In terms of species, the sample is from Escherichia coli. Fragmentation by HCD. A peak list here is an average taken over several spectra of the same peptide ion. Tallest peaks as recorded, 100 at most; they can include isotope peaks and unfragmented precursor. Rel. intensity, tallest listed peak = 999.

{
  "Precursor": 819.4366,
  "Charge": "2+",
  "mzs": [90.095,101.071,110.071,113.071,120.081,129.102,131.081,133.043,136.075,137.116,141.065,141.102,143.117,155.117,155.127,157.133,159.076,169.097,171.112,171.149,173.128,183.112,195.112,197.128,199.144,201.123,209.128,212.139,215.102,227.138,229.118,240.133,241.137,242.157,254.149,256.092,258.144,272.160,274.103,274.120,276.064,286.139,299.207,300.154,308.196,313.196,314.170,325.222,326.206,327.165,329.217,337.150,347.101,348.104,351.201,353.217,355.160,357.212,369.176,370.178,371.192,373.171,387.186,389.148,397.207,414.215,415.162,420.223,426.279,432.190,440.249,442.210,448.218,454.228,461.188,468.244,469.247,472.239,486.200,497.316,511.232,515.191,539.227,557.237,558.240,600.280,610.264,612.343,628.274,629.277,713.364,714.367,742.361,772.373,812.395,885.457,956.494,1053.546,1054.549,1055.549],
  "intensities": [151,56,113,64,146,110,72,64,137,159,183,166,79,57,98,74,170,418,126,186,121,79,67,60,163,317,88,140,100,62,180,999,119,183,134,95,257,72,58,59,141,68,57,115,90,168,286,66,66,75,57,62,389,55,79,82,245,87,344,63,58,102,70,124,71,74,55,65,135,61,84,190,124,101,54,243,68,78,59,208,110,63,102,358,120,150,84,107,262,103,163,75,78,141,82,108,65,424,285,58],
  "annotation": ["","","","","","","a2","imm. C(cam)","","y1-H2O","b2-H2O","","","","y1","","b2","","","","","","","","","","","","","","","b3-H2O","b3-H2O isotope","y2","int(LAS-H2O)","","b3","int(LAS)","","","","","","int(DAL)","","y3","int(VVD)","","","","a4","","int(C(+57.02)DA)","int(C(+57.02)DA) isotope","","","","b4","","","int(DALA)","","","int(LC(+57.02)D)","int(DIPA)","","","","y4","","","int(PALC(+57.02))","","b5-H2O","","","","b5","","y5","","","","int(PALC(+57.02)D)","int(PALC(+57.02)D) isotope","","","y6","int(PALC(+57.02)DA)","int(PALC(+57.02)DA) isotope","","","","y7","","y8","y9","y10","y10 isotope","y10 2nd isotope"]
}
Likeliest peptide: GTVVDIPALC(+57.02)DALASK(+8.01)
Match confidence: secure, 99%
Runners-up: none found
Calculated monoisotopic mass: 1636.8586 Da
Intensity explained: 49%
Backbone bonds with an ion: 14 of 15
Source protein: D-3-phosphoglycerate dehydrogenase (serA, P0A9T0)